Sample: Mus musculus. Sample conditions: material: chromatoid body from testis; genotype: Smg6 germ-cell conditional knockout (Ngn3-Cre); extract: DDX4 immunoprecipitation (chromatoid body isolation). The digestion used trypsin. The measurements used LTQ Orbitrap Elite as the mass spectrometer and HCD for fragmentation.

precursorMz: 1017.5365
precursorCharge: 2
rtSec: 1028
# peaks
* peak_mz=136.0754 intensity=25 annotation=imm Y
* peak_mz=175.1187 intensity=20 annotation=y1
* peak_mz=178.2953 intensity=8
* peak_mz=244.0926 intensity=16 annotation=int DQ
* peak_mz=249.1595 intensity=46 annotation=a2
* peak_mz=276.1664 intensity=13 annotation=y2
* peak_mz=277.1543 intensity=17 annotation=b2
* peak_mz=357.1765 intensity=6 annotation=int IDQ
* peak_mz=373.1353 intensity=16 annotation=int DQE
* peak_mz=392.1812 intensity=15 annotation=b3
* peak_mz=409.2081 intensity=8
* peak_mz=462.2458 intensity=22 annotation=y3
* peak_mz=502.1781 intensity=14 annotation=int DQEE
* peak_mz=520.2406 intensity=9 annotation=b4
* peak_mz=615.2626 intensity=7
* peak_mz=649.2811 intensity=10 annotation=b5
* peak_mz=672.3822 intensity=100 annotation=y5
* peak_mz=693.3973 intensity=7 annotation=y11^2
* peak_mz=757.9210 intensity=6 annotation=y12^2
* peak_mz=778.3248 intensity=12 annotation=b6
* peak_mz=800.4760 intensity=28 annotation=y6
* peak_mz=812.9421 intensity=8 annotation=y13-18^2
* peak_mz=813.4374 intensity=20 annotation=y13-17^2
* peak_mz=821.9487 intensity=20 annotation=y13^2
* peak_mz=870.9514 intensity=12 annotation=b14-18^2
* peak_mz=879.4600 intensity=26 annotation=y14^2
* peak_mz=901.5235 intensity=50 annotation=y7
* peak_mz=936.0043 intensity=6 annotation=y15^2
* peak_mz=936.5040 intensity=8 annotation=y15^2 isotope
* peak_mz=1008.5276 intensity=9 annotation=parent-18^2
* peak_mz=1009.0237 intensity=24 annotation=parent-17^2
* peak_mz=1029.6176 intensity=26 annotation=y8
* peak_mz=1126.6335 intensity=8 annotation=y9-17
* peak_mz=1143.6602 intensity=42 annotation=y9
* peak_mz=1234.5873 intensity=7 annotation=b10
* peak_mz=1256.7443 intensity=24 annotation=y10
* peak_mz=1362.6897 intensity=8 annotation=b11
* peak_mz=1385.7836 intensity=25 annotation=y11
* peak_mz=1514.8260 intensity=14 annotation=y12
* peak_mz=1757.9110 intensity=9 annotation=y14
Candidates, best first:
#1 YIDQEELNKTKPIWTR (very strong)
Modifications: none; Precursor mass error: +0.1 ppm; Explained intensity: 97%; Precursor neutral mass: 2033.058 Da; Residues the ladder does not order: P12-I13